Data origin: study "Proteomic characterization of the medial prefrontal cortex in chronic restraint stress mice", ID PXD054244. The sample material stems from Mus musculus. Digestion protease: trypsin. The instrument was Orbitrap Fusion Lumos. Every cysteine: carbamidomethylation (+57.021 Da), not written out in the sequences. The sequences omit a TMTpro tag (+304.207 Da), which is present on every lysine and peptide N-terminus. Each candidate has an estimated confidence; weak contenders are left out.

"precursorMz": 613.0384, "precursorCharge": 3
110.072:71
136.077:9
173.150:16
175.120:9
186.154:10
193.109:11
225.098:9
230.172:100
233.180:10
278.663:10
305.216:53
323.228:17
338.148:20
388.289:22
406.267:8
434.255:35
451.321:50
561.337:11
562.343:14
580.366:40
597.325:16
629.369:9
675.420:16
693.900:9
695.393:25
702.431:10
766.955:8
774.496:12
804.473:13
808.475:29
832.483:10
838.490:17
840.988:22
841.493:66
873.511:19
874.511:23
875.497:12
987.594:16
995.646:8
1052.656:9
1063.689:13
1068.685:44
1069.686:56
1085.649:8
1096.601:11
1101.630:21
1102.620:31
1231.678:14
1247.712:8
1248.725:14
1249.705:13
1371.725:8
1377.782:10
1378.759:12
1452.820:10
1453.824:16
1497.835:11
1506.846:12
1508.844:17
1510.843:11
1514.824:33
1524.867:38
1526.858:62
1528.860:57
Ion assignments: y1 451.32, y2 580.37, y3 695.39, y4 808.48, y6²⁺ 702.43, b1 434.26, b2 597.33, b5²⁺ 629.37, b6²⁺ 693.90, y2-H2O 562.34, a1 406.27, Y immonium 136.08, intact tag 305.22
Candidate: EYKIDEK (confidence 99%)
Formula: C65[13C]21H140N12[15N]6O24
Calculated monoisotopic mass: 1836.0815 Da
Mass error: +6.5 ppm
Bonds covered: 6 of 6
Order taken from the database: none